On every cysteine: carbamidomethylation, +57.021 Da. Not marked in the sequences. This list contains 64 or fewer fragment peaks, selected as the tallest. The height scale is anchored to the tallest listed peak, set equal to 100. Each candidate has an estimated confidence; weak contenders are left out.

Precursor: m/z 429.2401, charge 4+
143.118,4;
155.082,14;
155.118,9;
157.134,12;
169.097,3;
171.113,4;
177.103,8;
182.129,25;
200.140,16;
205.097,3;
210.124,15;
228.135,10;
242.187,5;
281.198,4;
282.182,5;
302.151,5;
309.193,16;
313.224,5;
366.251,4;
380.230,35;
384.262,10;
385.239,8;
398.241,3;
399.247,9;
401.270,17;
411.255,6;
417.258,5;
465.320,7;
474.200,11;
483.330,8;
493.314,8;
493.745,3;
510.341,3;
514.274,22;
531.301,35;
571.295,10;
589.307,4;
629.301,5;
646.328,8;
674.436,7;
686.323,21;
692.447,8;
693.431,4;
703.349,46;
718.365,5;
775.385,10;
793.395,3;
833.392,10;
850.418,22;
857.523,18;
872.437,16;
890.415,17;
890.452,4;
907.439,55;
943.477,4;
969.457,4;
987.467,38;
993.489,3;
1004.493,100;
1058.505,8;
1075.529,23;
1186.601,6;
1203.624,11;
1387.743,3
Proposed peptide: QVVAIKAPGFGDNRKN
Confidence: firm, 99%
PTMs: none | Theoretical neutral mass: 1712.9322 Da
Peak identities:
143.118,4 <internal-VA-CO>;
155.082,14 <internal-PG>;
155.118,9 <unassigned>;
157.134,12 <unassigned>;
169.097,3 <internal-AP>;
171.113,4 <internal-VA>;
177.103,8 <internal-GF-CO>;
182.129,25 <unassigned>;
200.140,16 <a2>;
205.097,3 <internal-GF>;
210.124,15 <b2-H2O>;
228.135,10 <b2>;
242.187,5 <internal-IK>;
281.198,4 <unassigned>;
282.182,5 <unassigned>;
302.151,5 <internal-PGF>;
309.193,16 <b3-H2O>;
313.224,5 <internal-AIK>;
366.251,4 <unassigned>;
380.230,35 <b4-H2O>;
384.262,10 <internal-AIKA>;
385.239,8 <unassigned>;
398.241,3 <b4>;
399.247,9 <y3-H2O>;
401.270,17 <unassigned>;
411.255,6 <unassigned>;
417.258,5 <y3>;
465.320,7 <unassigned>;
474.200,11 <internal-PGFGD>;
483.330,8 <unassigned>;
493.314,8 <b5-H2O>;
493.745,3 <y9-H2O²⁺>;
510.341,3 <unassigned>;
514.274,22 <y4-NH3>;
531.301,35 <y4>;
571.295,10 <unassigned>;
589.307,4 <unassigned>;
629.301,5 <y5-NH3>;
646.328,8 <y5>;
674.436,7 <unassigned>;
686.323,21 <y6-NH3>;
692.447,8 <b7-H2O>;
693.431,4 <b7-NH3>;
703.349,46 <y6>;
718.365,5 <unassigned>;
775.385,10 <unassigned>;
793.395,3 <unassigned>;
833.392,10 <y7-NH3>;
850.418,22 <y7>;
857.523,18 <unassigned>;
872.437,16 <unassigned>;
890.415,17 <y8-NH3>;
890.452,4 <unassigned>;
907.439,55 <y8>;
943.477,4 <unassigned>;
969.457,4 <unassigned>;
987.467,38 <y9-NH3>;
993.489,3 <unassigned>;
1004.493,100 <y9>;
1058.505,8 <y10-NH3>;
1075.529,23 <y10>;
1186.601,6 <y11-NH3>;
1203.624,11 <y11>;
1387.743,3 <y13>

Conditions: The analysed material came from Caenorhabditis elegans. Sample conditions: strain: syp-4::ha(ie29); gfp::cosa-1(meIs8); genotype: HA-tagged SYP-4, GFP-tagged COSA-1; material: meiotic nuclei from germline; time: young adult (48 hours after L1); medium: peptone-enriched nematode growth medium with E. coli OP50; treatment: bait: anti-HA antibody (SYP-4::HA); extract: anti-HA immunoprecipitation, in-gel digestion. Digestion: chymotrypsin.